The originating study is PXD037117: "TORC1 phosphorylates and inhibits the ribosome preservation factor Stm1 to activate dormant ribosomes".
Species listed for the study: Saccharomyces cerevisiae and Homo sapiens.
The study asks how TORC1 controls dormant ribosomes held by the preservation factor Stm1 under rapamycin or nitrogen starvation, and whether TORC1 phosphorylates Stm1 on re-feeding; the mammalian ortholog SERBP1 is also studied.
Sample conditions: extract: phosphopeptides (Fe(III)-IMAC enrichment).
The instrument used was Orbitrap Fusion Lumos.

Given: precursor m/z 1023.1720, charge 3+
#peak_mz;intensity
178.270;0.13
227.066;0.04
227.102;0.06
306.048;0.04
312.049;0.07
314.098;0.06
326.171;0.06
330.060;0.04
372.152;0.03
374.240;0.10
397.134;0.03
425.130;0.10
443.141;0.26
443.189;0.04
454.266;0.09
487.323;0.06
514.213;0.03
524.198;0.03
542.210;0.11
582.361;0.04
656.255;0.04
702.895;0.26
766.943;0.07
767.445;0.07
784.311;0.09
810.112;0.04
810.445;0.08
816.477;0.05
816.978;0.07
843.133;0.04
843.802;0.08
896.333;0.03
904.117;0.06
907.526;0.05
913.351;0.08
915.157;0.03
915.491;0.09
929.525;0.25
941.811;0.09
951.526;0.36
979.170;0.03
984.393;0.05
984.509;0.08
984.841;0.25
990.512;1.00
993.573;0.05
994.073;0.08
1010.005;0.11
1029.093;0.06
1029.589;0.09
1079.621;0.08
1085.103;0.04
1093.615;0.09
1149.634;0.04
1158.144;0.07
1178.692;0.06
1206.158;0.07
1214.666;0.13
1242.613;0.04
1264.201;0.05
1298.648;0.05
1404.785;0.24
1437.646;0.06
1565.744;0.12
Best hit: (ac)-S(ph)DSEVNQEAKPEVKPEVKPETHINLK (55%); (ac)-SDS(ph)EVNQEAKPEVKPEVKPETHINLK (40%)
Positional isomers that this scan does not fully resolve.
Labelled peaks for the leading candidate: 227.066 b2-H3PO4, 227.102 internal-PE, 314.098 b3-H3PO4, 326.171 internal-PEV, 372.152 internal-NQE, 374.240 y3, 443.141 b4-H3PO4, 443.189 internal-NQEA, 454.266 internal-KPEV, 487.323 y4, 542.210 b5-H3PO4, 656.255 b6-H3PO4, 702.895 y12++, 766.943 y13++, 767.445 y13++ 13C, 784.311 b7-H3PO4, 816.477 y14++, 816.978 y14++ 13C, 913.351 b8-H3PO4, 915.157 y24+++, 915.491 y24+++ 13C, 929.525 y16++, 951.526 y8, 984.393 b9-H3PO4, 990.512 parent-H3PO4+++, 993.573 y17++, 994.073 y17++ 13C, 1010.005 b18-H3PO4++, 1029.093 y18++, 1029.589 y18++ 13C, 1079.621 y9, 1085.103 y19-NH3++, 1093.615 y19++, 1178.692 y10, 1206.158 y21-NH3++, 1214.666 y21++, 1264.201 y22++, 1298.648 b23-H3PO4++, 1404.785 y12, 1437.646 b13-H3PO4, 1565.744 b14-H3PO4